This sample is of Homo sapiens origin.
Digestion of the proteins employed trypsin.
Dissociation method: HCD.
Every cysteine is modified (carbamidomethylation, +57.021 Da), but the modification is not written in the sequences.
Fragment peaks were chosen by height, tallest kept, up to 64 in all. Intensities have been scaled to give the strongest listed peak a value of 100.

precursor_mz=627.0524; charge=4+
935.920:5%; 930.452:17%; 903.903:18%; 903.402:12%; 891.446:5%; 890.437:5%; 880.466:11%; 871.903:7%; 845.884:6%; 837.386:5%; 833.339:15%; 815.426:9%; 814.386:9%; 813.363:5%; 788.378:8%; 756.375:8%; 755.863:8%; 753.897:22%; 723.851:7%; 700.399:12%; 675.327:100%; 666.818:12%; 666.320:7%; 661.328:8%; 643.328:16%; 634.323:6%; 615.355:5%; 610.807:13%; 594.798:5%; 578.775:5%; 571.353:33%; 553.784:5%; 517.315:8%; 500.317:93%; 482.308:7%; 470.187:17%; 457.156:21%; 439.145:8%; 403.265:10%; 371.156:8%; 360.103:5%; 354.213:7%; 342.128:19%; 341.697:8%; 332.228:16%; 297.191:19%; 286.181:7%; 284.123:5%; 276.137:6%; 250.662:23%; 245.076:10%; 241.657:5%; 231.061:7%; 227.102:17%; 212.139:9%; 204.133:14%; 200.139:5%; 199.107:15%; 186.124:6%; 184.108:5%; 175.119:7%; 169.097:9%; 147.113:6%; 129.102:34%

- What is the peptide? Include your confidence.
  KM[Oxidation]KLPEHPEGGEPEDDEAPAKGK
Estimated confidence: 99%

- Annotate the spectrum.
  675.327 b12++ | 500.317 y5 | 129.102 y1-H2O | 571.353 y6 | 250.662 y5++ | 457.156 int. PEDD | 342.128 int. PED | 297.191 int. PAK | 903.903 b16++ 13C | 930.452 y9 | 470.187 int. PEGGE | 227.102 int. PE | 332.228 y3 | 199.107 int. PE-CO | 204.133 y2 | 610.807 b11++ | 666.818 b12-NH3++ | 700.399 y7 | 903.402 b16++ | 880.466 b7 | 403.265 y4 | 245.076 int. ED | 169.097 int. AP | 815.426 y8 | 212.139 b2-CH4SO | 788.378 b14++ | 517.315 b4 | 341.697 y7-H2O++ | 354.213 int. PAKG | 286.181 y6++ | 666.320 b12-H2O++ | 723.851 b13++ | 231.061 int. DD | 186.124 y2-H2O | 276.137 b2 | 147.113 y1 | 845.884 b15++ | 553.784 b9++ | 360.103 int. EDD | 578.775 y11++ | 813.363 y16++ | 284.123 int. PEG | 200.139 int. AK

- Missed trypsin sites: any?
  3 missed, following K1, K3 and K21.

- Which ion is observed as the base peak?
  Peak at m/z 675.327, assigned b12++: the first 12 residues (KMKLPEHPEGGE), charge 2+.

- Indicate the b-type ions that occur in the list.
  b2, b4, b7, b9, b11, b12, b13, b14, b15 and b16.

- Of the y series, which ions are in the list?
  y1, y2, y3, y4, y5, y6, y7, y8, y9, y11 and y16.